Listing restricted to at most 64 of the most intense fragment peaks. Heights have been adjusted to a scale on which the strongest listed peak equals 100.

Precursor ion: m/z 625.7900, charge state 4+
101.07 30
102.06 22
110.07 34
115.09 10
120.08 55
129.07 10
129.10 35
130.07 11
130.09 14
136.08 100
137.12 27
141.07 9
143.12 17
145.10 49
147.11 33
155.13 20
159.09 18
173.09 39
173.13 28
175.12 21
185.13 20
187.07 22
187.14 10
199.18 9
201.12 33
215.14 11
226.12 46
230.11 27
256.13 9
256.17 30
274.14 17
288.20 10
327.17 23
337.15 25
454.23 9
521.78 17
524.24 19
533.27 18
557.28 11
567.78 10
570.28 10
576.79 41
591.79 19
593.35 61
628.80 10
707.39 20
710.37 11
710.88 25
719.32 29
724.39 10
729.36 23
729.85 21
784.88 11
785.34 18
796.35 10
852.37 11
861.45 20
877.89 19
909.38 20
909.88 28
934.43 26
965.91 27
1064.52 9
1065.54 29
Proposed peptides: {"TATAPQLDDEEM(ox)YSAHMPAHLR": "99%"}
Modified residues: oxidation on M12; Calculated monoisotopic mass: 2499.1159 Da; Explained intensity: 43%; Protein match: Marginal zone B- and B1-cell-specific protein (MZB1, Q8WU39); Neutral mass: 2499.131 Da
Peak annotations:
| m/z | ion |
|---|---|
| 136.08 | imm(Y) |
| 593.35 | y5 |
| 145.10 | a2 |
| 173.09 | b2 |
| 110.07 | imm(H) |
| 101.07 | imm(Q) |
| 719.32 | y18³⁺ |
| 909.88 | y15²⁺+i |
| 965.91 | y16²⁺ |
| 327.17 | b4-H2O |
| 102.06 | imm(E) |
| 729.85 | y12²⁺ |
| 175.12 | y1 |
| 909.38 | y15²⁺ |
| 861.45 | y7 |
| 591.79 | y10²⁺ |
| 785.34 | y13-H2O²⁺ |
| 274.14 | b3 |
| 724.39 | y6 |
| 570.28 | b6 |
| 288.20 | y2 |
| 256.13 | b3-H2O |
| 454.23 | int(PQLD) |

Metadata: Sample origin: Homo sapiens. The sample: material: formalin-fixed paraffin-embedded tumor tissue; clinical group: diffuse large B-cell lymphoma; mixed: patient tumor and super-SILAC cell line standard; extract: tryptic peptides, strong anion exchange fractionation. MS/MS fragmentation: HCD.